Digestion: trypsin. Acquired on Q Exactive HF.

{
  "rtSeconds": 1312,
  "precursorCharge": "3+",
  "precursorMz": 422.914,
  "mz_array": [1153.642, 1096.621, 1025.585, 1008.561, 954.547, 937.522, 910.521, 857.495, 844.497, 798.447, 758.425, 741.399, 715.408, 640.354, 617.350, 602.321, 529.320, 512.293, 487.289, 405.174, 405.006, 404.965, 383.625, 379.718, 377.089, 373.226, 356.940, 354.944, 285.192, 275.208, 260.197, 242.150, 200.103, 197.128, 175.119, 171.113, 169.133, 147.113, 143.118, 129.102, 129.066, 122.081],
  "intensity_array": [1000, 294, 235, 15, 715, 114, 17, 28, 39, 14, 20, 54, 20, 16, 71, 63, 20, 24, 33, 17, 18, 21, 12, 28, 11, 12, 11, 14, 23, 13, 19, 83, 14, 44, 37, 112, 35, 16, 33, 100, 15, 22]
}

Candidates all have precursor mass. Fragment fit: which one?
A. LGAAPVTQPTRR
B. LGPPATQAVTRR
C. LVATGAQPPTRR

Answer: A
How many b and y ions does each candidate match? 11 for A, 4 for B and 3 for C.

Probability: 0.99
Assigned peaks:
  129.066 internal-GA
  143.118 a2
  169.133 internal-PV-CO
  171.113 b2
  175.119 y1
  197.128 internal-PV
  200.103 internal-GAA
  242.150 b3
  379.718 y6++
  512.293 y4-NH3
  529.320 y4
  640.354 y5-NH3
  741.399 y6-NH3
  758.425 y6
  857.495 y7
  937.522 y8-NH3
  954.547 y8
  1008.561 y9-NH3
  1025.585 y9
  1096.621 y10
  1153.642 y11